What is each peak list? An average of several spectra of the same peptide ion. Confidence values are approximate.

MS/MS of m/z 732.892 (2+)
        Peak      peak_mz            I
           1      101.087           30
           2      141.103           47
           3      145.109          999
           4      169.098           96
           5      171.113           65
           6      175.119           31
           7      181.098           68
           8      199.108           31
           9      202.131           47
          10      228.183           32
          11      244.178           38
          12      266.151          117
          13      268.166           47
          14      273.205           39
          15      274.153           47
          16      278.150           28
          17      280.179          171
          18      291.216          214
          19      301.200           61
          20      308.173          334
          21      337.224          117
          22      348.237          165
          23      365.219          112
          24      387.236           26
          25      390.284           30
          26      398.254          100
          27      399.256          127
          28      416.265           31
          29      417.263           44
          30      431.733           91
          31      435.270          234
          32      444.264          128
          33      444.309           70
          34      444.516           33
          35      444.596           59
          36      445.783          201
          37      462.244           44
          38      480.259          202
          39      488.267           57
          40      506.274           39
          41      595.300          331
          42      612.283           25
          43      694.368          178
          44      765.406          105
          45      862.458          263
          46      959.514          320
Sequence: (+144.10)-YPTPPAVC(+57.02)SGK(+144.10), 0.99
Mods: an iTRAQ 4-plex tag on the N-terminus, carbamidomethylation on C8 and an iTRAQ 4-plex tag on K11
Formula: C60[13C]6H105N15[15N]2O18S
Calculated monoisotopic mass: 1463.7686 Da
From protein: Catalase-2 (CAT2, P25819)
Residues: 406-416
Taxon: Arabidopsis thaliana
Fragment assignments: 141.103 (internal PA-CO) | 145.109 (intact tag) | 169.098 (internal PA) | 171.113 (internal AV) | 181.098 (internal PT-H2O) | 199.108 (internal PT) | 266.151 (internal PPA) | 268.166 (internal PAV) | 273.205 (y1-H2O) | 280.179 (a1) | 291.216 (y1) | 308.173 (b1) | 348.237 (y2) | 365.219 (internal PPAV) | 417.263 (y3-H2O) | 431.733 (y7²⁺) | 435.270 (y3) | 480.259 (y8²⁺) | 488.267 (b3-H2O) | 506.274 (b3) | 595.300 (y4) | 612.283 (internal PPAVC(+57.02)S) | 694.368 (y5) | 765.406 (y6) | 862.458 (y7) | 959.514 (y8)

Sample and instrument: organism=Arabidopsis thaliana. Precursors were fragmented using HCD.